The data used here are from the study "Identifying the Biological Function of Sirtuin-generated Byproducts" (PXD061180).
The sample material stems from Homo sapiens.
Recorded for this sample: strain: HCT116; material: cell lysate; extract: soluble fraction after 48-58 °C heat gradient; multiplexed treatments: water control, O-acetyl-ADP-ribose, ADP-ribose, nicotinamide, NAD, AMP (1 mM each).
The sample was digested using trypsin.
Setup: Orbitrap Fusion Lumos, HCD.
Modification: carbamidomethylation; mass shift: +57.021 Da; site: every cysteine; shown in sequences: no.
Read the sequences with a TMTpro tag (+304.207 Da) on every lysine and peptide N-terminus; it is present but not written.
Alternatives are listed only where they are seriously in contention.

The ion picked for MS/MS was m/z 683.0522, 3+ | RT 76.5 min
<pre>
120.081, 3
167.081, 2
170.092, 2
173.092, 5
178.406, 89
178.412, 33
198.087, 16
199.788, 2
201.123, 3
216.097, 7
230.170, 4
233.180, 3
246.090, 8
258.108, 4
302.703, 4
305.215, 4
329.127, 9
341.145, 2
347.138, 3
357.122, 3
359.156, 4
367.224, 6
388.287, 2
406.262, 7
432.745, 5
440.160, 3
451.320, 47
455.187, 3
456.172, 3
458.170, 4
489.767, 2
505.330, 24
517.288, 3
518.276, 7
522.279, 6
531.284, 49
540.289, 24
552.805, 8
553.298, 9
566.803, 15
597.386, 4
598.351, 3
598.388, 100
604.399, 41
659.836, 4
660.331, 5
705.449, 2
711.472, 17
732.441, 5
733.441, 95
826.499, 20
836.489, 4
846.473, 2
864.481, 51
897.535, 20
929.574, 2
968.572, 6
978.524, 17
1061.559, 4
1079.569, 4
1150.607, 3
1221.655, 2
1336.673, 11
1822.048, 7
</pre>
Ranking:
#1 TVVEMNTAADIFK	very high
Elemental formula: C79[13C]14H153N17[15N]4O27S
Calculated mass: 2046.1317 Da
Precursor mass error: +1.5 ppm
Intensity explained: 62%
Species: Homo sapiens
Precursor neutral mass: 2046.135 Da
Fragment matches:
451.320,y1 +K
598.388,y2 +F
711.472,y3 +I
826.499,y4 +D
897.535,y5 +A
968.572,y6 +A
406.262,b1 +T
505.330,b2 +V
604.399,b3 +V
733.441,b4 +E
864.481,b5 +M
978.524,b6 +N
1079.569,b7 +T
1150.607,b8 +A
1221.655,b9 +A
1336.673,b10 +D
846.473,b5-H2O
1061.559,b7-H2O
705.449,a4
836.489,a5
173.092,internal-TA
198.087,internal-NT-H2O
216.097,internal-NT
246.090,internal-MN
258.108,internal-AAD
329.127,internal-MNT-H2O
347.138,internal-MNT
359.156,internal-TAAD
120.081,imm(F)
305.215,cleaved tag